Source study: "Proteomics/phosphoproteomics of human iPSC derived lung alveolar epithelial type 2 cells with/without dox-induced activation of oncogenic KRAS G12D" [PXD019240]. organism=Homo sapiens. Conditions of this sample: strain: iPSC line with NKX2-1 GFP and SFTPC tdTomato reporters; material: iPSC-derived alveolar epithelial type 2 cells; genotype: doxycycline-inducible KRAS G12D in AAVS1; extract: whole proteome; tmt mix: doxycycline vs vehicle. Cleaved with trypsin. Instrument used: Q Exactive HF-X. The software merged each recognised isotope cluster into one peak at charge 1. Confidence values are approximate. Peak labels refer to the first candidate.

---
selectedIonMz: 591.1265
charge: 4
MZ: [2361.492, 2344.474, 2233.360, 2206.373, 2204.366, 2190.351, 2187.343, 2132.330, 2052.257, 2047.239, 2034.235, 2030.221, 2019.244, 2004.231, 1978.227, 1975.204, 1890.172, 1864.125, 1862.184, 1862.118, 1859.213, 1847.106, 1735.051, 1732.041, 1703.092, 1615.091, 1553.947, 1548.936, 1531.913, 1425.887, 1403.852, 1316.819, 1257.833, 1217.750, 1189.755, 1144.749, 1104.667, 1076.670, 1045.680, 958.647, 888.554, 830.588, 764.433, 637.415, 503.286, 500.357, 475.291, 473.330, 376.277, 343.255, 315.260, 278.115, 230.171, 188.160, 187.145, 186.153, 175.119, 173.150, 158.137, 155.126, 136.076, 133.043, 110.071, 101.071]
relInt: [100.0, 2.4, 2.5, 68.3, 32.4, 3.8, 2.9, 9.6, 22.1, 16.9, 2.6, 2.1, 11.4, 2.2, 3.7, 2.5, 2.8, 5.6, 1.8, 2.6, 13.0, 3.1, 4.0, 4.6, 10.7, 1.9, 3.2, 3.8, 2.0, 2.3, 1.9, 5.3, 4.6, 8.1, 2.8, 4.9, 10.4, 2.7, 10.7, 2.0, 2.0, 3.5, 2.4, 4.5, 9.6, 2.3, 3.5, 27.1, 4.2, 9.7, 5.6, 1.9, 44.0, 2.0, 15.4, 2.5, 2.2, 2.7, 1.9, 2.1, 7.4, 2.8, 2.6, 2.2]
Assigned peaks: y_1 +K[TMT6plex] = 376.277 | y_2 +P = 473.330 | y_3 +K[TMT6plex] = 830.588 | y_4 +Q = 958.647 | y_5 +S = 1045.680 | y_6 +V = 1144.749 | y_7 +L = 1257.833 | y_8 +K[TMT6plex] = 1615.091 | y_10 +PF = 1859.213 | y_11 +C[Carbamidomethyl] = 2019.244 | b_1 +[TMT6plex]-L = 343.255 | b_2 +C[Carbamidomethyl] = 503.286 | b_5 +PFK[TMT6plex] = 1104.667 | b_6 +L = 1217.750 | b_7 +V = 1316.819 | b_8 +S = 1403.852 | b_9 +Q = 1531.913 | a_1 = 315.260 | a_2 = 475.291 | a_5 = 1076.670 | a_6 = 1189.755 | precursor = 2361.492 | Q immonium = 101.071 | C(cam) immonium = 133.043 | whole tag = 230.171
Candidates:
1) [TMT6plex]-LC[Carbamidomethyl]PFK[TMT6plex]LVSQK[TMT6plex]PK[TMT6plex], almost certain, 99%
Modifications: a TMT 6/10/11-plex tag on the N-terminus, carbamidomethylation on C2, a TMT 6/10/11-plex tag on K5, a TMT 6/10/11-plex tag on K10 and a TMT 6/10/11-plex tag on K12
Theoretical neutral mass: 2360.4789 Da
Mass error: -0.9 ppm
Matched intensity: 52%
Bonds covered: 10 of 11
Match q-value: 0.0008
Organism: Homo sapiens
Precursor neutral mass: 2360.477 Da
Order not fixed by the main ion series: P3-F4